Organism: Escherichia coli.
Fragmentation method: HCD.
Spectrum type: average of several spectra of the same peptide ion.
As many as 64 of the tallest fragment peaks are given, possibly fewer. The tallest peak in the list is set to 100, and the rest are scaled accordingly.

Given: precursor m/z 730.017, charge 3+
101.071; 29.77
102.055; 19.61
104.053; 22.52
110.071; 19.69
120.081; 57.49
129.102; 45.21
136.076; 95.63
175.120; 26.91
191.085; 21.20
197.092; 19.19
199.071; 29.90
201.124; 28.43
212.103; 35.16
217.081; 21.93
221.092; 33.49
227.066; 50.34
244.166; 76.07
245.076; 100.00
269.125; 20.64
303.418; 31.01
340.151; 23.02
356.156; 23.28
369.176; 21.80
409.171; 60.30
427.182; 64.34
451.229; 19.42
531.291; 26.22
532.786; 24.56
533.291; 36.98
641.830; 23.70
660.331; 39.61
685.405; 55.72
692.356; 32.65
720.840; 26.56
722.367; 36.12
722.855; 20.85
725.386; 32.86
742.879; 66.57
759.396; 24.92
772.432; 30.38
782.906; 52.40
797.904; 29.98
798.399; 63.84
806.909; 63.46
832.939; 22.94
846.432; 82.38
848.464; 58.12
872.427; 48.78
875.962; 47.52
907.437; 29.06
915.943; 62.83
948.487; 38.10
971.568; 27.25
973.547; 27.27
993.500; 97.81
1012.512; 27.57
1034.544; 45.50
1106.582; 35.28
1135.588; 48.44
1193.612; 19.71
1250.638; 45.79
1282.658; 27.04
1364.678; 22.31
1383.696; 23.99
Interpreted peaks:
244.166	y2 +PK
685.405	y6
848.464	y7 +Y
1034.544	y8 +W
1135.588	y9 +T
1282.658	y10 +F
641.830	y10^2
1383.696	y11 +T
692.356	y11^2
742.879	y12^2 +T
806.909	y13^2 +Q
872.427	y14^2 +M
915.943	y15^2 +S
245.076	b2 +ED
129.102	y1-H2O
797.904	y13-H2O^2
798.399	y13-NH3^2
907.437	y15-NH3^2
227.066	b2-H2O
340.151	b3-H2O
427.182	b4-H2O
102.055	a1
217.081	a2
201.124	int(LS)
221.092	int(YG)
101.071	Q immonium
104.053	M immonium
120.081	F immonium
136.076	Y immonium
Match: EDLSMQTTFTWYGKQQPK - 0.99
Calculated mass: 2187.0307 Da | Source protein: Ferrienterobactin receptor (fepA, P05825) | Taxon: Escherichia coli | Order not fixed by the main ion series: E1-D2, G13-Q16, P17-K18